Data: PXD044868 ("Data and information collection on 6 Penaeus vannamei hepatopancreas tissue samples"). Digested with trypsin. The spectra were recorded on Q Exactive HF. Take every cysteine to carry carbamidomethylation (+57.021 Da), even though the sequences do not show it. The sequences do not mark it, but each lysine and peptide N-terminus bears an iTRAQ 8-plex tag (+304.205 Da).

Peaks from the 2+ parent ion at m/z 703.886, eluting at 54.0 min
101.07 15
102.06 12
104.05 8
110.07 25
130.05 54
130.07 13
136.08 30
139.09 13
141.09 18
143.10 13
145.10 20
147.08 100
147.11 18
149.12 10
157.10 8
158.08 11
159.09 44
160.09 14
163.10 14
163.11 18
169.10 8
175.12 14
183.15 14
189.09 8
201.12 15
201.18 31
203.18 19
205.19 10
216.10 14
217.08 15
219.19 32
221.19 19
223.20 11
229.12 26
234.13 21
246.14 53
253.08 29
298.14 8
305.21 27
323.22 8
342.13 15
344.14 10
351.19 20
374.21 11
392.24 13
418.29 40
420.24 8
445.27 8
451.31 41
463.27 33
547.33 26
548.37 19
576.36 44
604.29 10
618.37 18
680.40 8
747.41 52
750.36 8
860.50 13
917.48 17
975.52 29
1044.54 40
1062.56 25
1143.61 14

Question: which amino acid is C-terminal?
Q (glutamine).

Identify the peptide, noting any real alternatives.
LEAELDSVVQ
How sure: confident, 99%

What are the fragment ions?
[(147.08, "y1"), (246.14, "y2"), (418.29, "b1"), (547.33, "b2"), (618.37, "b3"), (747.41, "b4"), (860.50, "b5"), (975.52, "b6"), (1062.56, "b7"), (130.05, "y1-NH3"), (229.12, "y2-NH3"), (1044.54, "b7-H2O"), (1143.61, "b8-H2O"), (101.07, "imm(Q)"), (102.06, "imm(E)")]

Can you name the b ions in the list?
b1, b2, b3, b4, b5, b6 and b7.

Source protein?
Putative arylsulfatase B-like (C7M84_014069, A0A3R7QHQ2), residues 260 to 269.